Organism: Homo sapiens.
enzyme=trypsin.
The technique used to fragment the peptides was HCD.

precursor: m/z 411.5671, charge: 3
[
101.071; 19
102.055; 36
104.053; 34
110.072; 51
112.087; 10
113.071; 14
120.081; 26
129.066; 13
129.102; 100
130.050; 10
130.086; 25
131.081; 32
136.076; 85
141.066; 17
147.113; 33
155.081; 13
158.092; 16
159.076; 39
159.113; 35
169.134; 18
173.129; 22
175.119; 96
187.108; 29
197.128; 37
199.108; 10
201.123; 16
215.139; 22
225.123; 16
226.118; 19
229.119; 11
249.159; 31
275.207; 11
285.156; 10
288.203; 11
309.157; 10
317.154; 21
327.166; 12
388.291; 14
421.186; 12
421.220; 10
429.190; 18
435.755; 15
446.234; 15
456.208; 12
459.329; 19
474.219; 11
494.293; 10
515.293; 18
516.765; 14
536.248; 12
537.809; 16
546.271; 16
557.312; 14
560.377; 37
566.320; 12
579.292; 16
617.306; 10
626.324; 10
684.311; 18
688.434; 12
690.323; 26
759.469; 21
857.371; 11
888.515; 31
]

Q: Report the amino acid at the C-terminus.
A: The residue is lysine (K).

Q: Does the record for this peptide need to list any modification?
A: Negative.

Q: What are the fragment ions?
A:
  147.113 y1+ +K
  275.207 y2+ +K
  388.291 y3+ +L
  459.329 y4+ +A
  560.377 y5+ +T
  688.434 y6+ +Q
  759.469 y7+ +A
  888.515 y8+ +E
  494.293 y9++ +V
  537.809 y10++ +S
  566.320 y11++ +G
  159.076 b2+ +TG
  474.219 b5+ +SVE
  129.102 y1-H2O+
  130.086 y1-NH3+
  435.755 y8-H2O++
  557.312 y11-H2O++
  141.066 b2-H2O+
  327.166 b4-H2O+
  456.208 b5-H2O+
  131.081 a2+
  101.071 imm(Q)
  102.055 imm(E)

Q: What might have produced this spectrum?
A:
1) TGSVEAQTALKK (very strong)